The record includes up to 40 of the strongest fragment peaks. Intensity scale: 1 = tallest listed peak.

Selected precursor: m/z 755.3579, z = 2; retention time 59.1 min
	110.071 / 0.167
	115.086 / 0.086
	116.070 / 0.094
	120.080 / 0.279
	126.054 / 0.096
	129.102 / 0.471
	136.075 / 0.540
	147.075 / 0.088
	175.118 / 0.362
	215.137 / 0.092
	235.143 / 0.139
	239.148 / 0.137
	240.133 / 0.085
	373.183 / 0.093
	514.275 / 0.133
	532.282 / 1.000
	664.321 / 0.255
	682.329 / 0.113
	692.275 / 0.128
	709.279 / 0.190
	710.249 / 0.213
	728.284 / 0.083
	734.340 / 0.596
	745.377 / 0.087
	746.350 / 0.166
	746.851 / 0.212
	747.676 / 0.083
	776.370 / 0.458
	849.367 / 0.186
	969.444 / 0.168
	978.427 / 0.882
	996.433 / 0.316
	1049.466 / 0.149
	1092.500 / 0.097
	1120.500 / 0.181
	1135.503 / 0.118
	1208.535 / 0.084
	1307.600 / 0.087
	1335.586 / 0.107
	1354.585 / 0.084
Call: [Gln->pyro-Glu]-QFVRFDSDAASQR (0.99)
Modified residues: cyclisation to pyroglutamate on the N-terminus | Formula: C65H96N20O22 | Precursor error: +0.3 ppm | Taxon: Homo sapiens | Residues whose order the peaks leave open: Q1-R4, S7-D8, S11-Q12
Annotated peaks:
y1: 175.118
y5: 532.282
y7: 734.340
y8: 849.367
y9: 996.433
b4: 514.275
b6: 776.370
b8: 978.427
b9: 1049.466
b10: 1120.500
b12: 1335.586
y3-NH3: 373.183
y10-NH3: 1135.503
a10: 1092.500
a12: 1307.600
precursor-H2O(2+): 746.350
immonium F: 120.080
precursor-H2O(2+) iso1: 746.851

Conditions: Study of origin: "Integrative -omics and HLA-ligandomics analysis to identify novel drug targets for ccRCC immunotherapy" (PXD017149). The specimen is from Homo sapiens. Sample conditions: material: tumor tissue; clinical group: clear cell renal cell carcinoma; extract: HLA class II peptides (Tü39 and L243 immunoprecipitation). The peptides were analyzed without enzymatic digestion. MS/MS on LTQ Orbitrap, fragmentation by HCD.